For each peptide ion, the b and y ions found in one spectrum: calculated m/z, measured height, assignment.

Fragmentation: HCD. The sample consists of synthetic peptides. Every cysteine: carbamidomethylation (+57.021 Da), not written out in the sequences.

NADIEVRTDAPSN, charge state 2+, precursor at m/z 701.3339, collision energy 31
133.061 (I=17) y1
186.087 (I=82) b2
220.093 (I=15) y2
301.114 (I=50) b3
317.146 (I=100) y3
388.183 (I=11) y4
414.198 (I=10) b4
507.746 (I=2) b9++
543.241 (I=7) b5
591.791 (I=2) b11++
642.309 (I=4) b6
760.358 (I=27) y7
798.410 (I=9) b7
859.427 (I=32) y8
899.458 (I=4) b8
988.469 (I=64) y9
1014.485 (I=51) b9
1085.522 (I=92) b10
1101.553 (I=30) y10
1216.580 (I=42) y11
1269.607 (I=7) b12
1287.618 (I=3) y12

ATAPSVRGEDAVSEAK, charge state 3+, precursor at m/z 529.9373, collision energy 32
147.113 (I=18) y1
173.092 (I=15) b2
218.150 (I=19) y2
244.129 (I=1) b3
267.150 (I=1) y5++
347.193 (I=4) y3
434.225 (I=16) y4
531.265 (I=1) y10++
533.293 (I=2) y5
580.799 (I=5) y11++
604.330 (I=7) y6
624.315 (I=31) y12++
672.841 (I=100) y13++
708.360 (I=57) y14++
719.357 (I=2) y7
758.884 (I=10) y15++

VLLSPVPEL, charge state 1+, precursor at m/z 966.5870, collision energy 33
213.160 (I=21) b2
261.145 (I=4) y2
326.244 (I=10) b3
358.197 (I=100) y3
413.276 (I=13) b4
457.266 (I=3) y4
510.329 (I=13) b5
554.318 (I=7) y5
609.397 (I=6) b6
641.350 (I=3) y6

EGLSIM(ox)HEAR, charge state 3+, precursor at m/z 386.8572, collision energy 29
175.119 (I=27) y1
187.071 (I=4) b2
246.156 (I=38) y2
256.632 (I=31) y4++
330.150 (I=82) y5++
375.199 (I=39) y3
386.692 (I=38) y6++
430.208 (I=99) y7++
486.750 (I=5) y8++
512.258 (I=100) y4
515.261 (I=5) y9++
659.293 (I=50) y5
772.377 (I=4) y6
859.409 (I=4) y7